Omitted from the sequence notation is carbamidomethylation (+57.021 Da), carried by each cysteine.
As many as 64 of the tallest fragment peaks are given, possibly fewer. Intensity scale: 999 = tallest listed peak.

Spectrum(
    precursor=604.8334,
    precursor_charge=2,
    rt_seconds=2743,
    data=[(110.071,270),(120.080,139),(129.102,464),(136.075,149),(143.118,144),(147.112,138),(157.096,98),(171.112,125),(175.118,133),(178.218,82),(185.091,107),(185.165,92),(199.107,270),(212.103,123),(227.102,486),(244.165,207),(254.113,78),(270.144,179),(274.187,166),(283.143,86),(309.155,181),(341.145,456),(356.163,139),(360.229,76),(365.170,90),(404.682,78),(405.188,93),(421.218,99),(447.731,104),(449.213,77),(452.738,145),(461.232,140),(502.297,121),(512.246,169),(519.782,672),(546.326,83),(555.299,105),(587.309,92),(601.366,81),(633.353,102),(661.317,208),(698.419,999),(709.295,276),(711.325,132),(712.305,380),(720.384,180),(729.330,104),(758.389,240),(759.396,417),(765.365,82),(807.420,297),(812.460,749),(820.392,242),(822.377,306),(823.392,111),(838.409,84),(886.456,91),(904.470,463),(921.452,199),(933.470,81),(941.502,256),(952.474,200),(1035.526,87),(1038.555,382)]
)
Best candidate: VAPENPVVEVR
Est. probability: 99%
PTMs: none
Formula: C53H89N15O17
Backbone bonds with an ion: 9 of 10
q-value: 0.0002
Protein: Cell adhesion molecule 4 (CADM4, Q8NFZ8)
Protein positions: 122-132
Cleavage: one end was not made by the enzyme
Peak identities: a2 at 143.118; b2 at 171.112; y1 at 175.118; y2 at 274.187; internal PEN at 341.145; y4 at 502.297; y9 2+ at 519.782; y10 2+ at 555.299; y5 at 601.366; y6 at 698.419; y7 at 812.460; y8 at 941.502; y9 at 1038.555

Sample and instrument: The sample derives from Homo sapiens. Recorded for this sample: material: retinal pigment epithelium, organelle-enriched fraction; clinical group: early AMD (Minnesota Grading System stage 2). The protease used was trypsin. The mass spectrometer used for acquisition was Orbitrap Fusion Lumos.